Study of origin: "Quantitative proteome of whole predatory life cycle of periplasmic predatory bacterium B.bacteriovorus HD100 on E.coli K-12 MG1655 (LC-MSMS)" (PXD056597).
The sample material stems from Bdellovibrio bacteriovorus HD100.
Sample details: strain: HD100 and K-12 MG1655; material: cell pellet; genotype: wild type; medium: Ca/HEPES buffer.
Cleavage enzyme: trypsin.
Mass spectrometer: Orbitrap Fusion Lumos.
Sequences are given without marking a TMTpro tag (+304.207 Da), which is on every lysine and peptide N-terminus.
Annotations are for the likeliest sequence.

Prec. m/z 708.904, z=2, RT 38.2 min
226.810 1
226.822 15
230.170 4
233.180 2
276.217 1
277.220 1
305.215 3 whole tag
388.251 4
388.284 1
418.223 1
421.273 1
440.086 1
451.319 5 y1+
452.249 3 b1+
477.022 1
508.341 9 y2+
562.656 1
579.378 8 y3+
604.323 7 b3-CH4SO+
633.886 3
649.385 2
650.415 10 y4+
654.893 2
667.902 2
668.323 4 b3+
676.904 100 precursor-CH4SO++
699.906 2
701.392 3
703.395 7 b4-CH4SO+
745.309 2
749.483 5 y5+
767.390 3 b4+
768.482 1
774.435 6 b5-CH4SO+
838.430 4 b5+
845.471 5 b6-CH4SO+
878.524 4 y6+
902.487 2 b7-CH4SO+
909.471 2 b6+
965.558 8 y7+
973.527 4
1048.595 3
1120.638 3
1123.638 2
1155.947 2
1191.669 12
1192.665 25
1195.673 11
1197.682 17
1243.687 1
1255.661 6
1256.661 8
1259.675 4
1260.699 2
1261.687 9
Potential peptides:
1) M(+15.99)SEVAAGK (99%)
Mods: oxidation on M1 | Molecular formula: C48[13C]14H107N11[15N]4O19S | Calculated mass: 1415.7939 Da | Matched intensity: 55% | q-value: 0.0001 | Organism: Bdellovibrio bacteriovorus | Order not fixed by the main ion series: none